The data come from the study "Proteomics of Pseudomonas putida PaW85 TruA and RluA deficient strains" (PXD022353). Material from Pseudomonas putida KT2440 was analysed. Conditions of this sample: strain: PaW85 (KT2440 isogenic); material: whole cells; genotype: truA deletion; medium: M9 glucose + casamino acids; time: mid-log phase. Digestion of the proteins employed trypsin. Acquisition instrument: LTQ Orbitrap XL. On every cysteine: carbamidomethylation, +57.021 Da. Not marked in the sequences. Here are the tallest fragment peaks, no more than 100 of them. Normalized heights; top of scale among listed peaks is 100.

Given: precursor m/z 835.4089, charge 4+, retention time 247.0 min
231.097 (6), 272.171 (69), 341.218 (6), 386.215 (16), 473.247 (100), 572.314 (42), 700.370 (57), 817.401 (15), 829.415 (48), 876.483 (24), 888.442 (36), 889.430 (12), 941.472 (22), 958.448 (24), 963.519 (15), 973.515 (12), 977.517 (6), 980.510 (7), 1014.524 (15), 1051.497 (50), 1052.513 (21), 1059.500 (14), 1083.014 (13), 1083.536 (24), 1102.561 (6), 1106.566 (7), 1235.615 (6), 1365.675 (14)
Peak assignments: 272.171 [y2], 386.215 [y3], 473.247 [y4], 572.314 [y5], 700.370 [y6], 829.415 [y7], 958.448 [y8], 1052.513 [y19(2+)], 817.401 [b8], 888.442 [b9], 1051.497 [b10], 1235.615 [b12]
Match: FVGHAAAYAYLAMQDAIKDSGLSEEQVSNPR
Chance of being right: 90%
Calculated monoisotopic mass: 3337.6037 Da
Mass error: +0.8 ppm
Bond coverage: 11 of 30
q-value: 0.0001